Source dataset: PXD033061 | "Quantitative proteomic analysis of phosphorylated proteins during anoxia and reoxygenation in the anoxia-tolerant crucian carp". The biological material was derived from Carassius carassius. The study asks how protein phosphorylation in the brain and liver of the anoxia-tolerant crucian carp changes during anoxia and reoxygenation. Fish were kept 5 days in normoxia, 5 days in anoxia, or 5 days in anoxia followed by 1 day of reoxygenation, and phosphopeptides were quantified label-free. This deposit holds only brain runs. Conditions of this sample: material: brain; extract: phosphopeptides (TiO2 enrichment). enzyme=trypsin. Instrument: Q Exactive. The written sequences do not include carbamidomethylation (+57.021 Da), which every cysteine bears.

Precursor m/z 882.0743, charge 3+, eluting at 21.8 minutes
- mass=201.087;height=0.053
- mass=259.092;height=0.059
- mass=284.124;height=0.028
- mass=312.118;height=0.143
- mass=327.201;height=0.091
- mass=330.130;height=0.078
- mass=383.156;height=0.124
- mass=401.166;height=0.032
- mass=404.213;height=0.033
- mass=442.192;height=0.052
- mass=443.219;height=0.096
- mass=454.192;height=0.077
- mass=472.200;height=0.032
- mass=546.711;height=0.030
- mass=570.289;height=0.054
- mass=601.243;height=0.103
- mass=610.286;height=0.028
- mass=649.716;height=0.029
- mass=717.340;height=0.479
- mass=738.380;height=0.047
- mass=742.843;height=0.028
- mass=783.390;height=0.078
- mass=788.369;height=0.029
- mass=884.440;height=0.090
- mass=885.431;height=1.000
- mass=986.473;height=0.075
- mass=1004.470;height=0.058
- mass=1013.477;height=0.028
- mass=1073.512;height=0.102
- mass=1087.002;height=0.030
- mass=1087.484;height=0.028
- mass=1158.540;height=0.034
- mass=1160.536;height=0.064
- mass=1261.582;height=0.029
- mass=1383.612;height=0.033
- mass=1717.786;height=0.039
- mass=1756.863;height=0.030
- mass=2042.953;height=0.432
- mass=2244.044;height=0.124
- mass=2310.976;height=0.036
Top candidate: EEAAAEPTKPTEETSSTPAPSEQKE
Est. probability: 0.99
PTMs: none; Monoisotopic mass: 2643.2035 Da; Explained intensity: 79%; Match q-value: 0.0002; Source protein: MARCKS-related protein-like (LOC113119555, A0A6P6RHG6); Neutral mass: 2643.201 Da
Fragment ions:
- 201.087: int EA
- 259.092: b2
- 312.118: b3-18
- 327.201: int PTK
- 330.130: b3
- 383.156: b4-18
- 401.166: b4
- 404.213: y3
- 442.192: int PSEQ
- 443.219: y8^2
- 454.192: b5-18
- 472.200: b5
- 570.289: int PSEQK
- 601.243: b6
- 610.286: int PAPSEQ
- 717.340: y6
- 742.843: b14^2
- 788.369: y7
- 885.431: y8
- 986.473: y9
- 1004.470: b20-17^2
- 1013.477: y19-18^2
- 1073.512: y10
- 1087.002: y20^2
- 1160.536: y11
- 1261.582: y12
- 1383.612: b13
- 1717.786: y16
- 2244.044: y21